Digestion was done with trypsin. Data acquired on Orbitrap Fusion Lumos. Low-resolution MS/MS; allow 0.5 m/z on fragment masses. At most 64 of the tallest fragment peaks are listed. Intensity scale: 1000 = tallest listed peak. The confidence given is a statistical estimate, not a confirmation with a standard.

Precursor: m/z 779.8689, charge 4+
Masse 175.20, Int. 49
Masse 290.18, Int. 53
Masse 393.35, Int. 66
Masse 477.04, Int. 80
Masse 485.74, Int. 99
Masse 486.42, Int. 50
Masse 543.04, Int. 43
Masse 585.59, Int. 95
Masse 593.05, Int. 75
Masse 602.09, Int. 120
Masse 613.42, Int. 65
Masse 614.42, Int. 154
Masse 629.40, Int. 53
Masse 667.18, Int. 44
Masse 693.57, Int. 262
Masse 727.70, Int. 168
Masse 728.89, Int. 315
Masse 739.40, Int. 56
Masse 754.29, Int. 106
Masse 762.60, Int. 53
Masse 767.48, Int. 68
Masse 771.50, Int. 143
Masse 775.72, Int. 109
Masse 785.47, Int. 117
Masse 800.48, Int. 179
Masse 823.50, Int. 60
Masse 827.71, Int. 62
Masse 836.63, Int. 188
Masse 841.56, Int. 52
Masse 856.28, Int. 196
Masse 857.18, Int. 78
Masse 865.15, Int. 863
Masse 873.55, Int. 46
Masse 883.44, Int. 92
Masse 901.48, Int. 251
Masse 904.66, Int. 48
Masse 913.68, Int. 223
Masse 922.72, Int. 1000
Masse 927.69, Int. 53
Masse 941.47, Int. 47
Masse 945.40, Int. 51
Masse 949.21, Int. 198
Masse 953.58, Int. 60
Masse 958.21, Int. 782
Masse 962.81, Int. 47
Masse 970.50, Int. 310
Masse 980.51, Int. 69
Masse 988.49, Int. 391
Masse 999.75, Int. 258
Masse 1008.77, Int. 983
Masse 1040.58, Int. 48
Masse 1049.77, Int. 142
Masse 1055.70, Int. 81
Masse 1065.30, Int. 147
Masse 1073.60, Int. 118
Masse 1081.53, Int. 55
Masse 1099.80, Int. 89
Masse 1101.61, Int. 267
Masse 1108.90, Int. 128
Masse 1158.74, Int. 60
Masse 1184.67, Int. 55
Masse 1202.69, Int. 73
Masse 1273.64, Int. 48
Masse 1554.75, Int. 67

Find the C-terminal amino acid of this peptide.
Arginine (R).

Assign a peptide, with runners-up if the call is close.
1) NVRDEWTSLTADGNTASEATPDRPIEDR | 99%

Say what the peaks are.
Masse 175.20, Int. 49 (y1)
Masse 290.18, Int. 53 (y2)
Masse 393.35, Int. 66 (y6(2+))
Masse 477.04, Int. 80 (unknown)
Masse 485.74, Int. 99 (b8-H2O(2+))
Masse 486.42, Int. 50 (unknown)
Masse 543.04, Int. 43 (unknown)
Masse 585.59, Int. 95 (y10(2+))
Masse 593.05, Int. 75 (unknown)
Masse 602.09, Int. 120 (b10(2+))
Masse 613.42, Int. 65 (unknown)
Masse 614.42, Int. 154 (b5)
Masse 629.40, Int. 53 (y5)
Masse 667.18, Int. 44 (unknown)
Masse 693.57, Int. 262 (y12(2+))
Masse 727.70, Int. 168 (unknown)
Masse 728.89, Int. 315 (y13(2+))
Masse 739.40, Int. 56 (unknown)
Masse 754.29, Int. 106 (unknown)
Masse 762.60, Int. 53 (unknown)
Masse 767.48, Int. 68 (y6-H2O)
Masse 771.50, Int. 143 (b14-H2O(2+))
Masse 775.72, Int. 109 (parent-H2O(4+))
Masse 785.47, Int. 117 (y6)
Masse 800.48, Int. 179 (b6)
Masse 823.50, Int. 60 (unknown)
Masse 827.71, Int. 62 (unknown)
Masse 836.63, Int. 188 (y15(2+))
Masse 841.56, Int. 52 (unknown)
Masse 856.28, Int. 196 (unknown)
Masse 857.18, Int. 78 (unknown)
Masse 865.15, Int. 863 (y16(2+))
Masse 873.55, Int. 46 (a7)
Masse 883.44, Int. 92 (b7-H2O or y7-NH3)
Masse 901.48, Int. 251 (b7)
Masse 904.66, Int. 48 (unknown)
Masse 913.68, Int. 223 (y17-H2O(2+))
Masse 922.72, Int. 1000 (y17(2+))
Masse 927.69, Int. 53 (unknown)
Masse 941.47, Int. 47 (unknown)
Masse 945.40, Int. 51 (unknown)
Masse 949.21, Int. 198 (y18-H2O(2+))
Masse 953.58, Int. 60 (unknown)
Masse 958.21, Int. 782 (y18(2+))
Masse 962.81, Int. 47 (unknown)
Masse 970.50, Int. 310 (b8-H2O)
Masse 980.51, Int. 69 (y8-NH3)
Masse 988.49, Int. 391 (b8)
Masse 999.75, Int. 258 (y19-H2O(2+))
Masse 1008.77, Int. 983 (y19(2+))
Masse 1040.58, Int. 48 (unknown)
Masse 1049.77, Int. 142 (unknown)
Masse 1055.70, Int. 81 (unknown)
Masse 1065.30, Int. 147 (y20(2+))
Masse 1073.60, Int. 118 (a9)
Masse 1081.53, Int. 55 (y9-NH3)
Masse 1099.80, Int. 89 (unknown)
Masse 1101.61, Int. 267 (b9)
Masse 1108.90, Int. 128 (y21(2+) or b21(2+))
Masse 1158.74, Int. 60 (unknown)
Masse 1184.67, Int. 55 (b10-H2O)
Masse 1202.69, Int. 73 (b10)
Masse 1273.64, Int. 48 (b11)
Masse 1554.75, Int. 67 (unknown)

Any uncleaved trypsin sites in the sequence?
1, after R3.

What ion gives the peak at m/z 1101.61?
Identity of m/z 1101.61: b9 - the first 9 residues (NVRDEWTSL), charge 1+.

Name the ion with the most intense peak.
Identity of m/z 922.72: y17(2+) - the last 17 residues (DGNTASEATPDRPIEDR), charge 2+.

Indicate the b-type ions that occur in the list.
b5, b6, b7, b8, b9, b10 and b11.